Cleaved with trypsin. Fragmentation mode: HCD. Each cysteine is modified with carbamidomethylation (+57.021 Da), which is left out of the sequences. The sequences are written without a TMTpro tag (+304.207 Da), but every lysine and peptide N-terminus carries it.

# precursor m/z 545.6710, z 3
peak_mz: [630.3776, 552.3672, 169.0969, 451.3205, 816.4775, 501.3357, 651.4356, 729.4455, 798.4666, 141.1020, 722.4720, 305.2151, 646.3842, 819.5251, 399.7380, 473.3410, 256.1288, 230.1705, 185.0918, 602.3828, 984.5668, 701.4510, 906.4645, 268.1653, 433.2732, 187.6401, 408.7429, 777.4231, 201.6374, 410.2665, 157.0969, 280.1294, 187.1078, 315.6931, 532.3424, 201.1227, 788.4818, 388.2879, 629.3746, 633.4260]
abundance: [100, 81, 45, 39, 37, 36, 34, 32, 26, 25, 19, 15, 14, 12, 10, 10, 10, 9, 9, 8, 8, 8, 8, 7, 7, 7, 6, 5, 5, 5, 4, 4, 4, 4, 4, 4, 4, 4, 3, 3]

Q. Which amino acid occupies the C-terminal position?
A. K = lysine.

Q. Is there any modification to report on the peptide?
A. Nope.

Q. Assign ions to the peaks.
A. 451.3205: y1 +K; 552.3672: y2 +T; 651.4356: y3 +V; 722.4720: y4 +A; 819.5251: y5 +P; 410.2665: y5²⁺; 501.3357: b2 +PV; 630.3776: b3 +E; 729.4455: b4 +V; 816.4775: b5 +S; 984.5668: b7 +PA; 633.4260: y3-H2O; 798.4666: b5-H2O; 473.3410: a2; 602.3828: a3; 701.4510: a4; 788.4818: a5; 141.1020: internal-PA-CO; 157.0969: internal-SP-CO; 169.0969: internal-PA; 185.0918: internal-SP; 187.1078: internal-VS; 201.1227: internal-VT; 256.1288: internal-SPA; 268.1653: internal-PAV; 305.2151: tag ion

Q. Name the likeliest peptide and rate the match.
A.
1. PVEVSPAVTK (99%)